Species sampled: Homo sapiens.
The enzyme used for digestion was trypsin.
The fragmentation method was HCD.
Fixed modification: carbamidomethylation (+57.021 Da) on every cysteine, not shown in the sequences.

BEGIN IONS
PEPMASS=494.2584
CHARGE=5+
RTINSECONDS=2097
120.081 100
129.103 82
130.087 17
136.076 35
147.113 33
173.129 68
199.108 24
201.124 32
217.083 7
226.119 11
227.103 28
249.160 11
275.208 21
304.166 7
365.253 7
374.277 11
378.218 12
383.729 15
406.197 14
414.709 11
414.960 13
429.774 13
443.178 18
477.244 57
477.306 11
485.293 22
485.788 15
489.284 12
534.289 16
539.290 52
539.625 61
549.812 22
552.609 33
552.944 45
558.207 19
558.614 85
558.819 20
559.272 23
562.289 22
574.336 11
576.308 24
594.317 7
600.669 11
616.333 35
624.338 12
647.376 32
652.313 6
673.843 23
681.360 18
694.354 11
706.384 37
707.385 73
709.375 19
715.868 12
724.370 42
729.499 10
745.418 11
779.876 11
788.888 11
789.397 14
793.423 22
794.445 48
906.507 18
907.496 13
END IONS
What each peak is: 120.081 F immonium | 129.103 y1-H2O | 130.087 y1-NH3 | 136.076 Y immonium | 147.113 y1 | 275.208 y2 | 365.253 y6^2 | 374.277 y3 | 406.197 IYE internal | 429.774 y7^2 | 443.178 PETD internal | 485.293 y8-H2O^2 | 549.812 y9-H2O^2 | 558.207 PETDD internal | 558.614 y14^3 | 558.819 y9^2 | 616.333 y10^2 | 647.376 b5 | 673.843 y11^2 | 724.370 y12^2 | 729.499 y6 | 788.888 y13^2 | 789.397 y13^2 isotope | 794.445 b6
Possible peptides:
  IKIYEFPETDDEEENKLVKK, probability 0.99
Monoisotopic mass: 2466.2530 Da
Error: +1.1 ppm
Organism: Homo sapiens
Observed mass: 2466.256 Da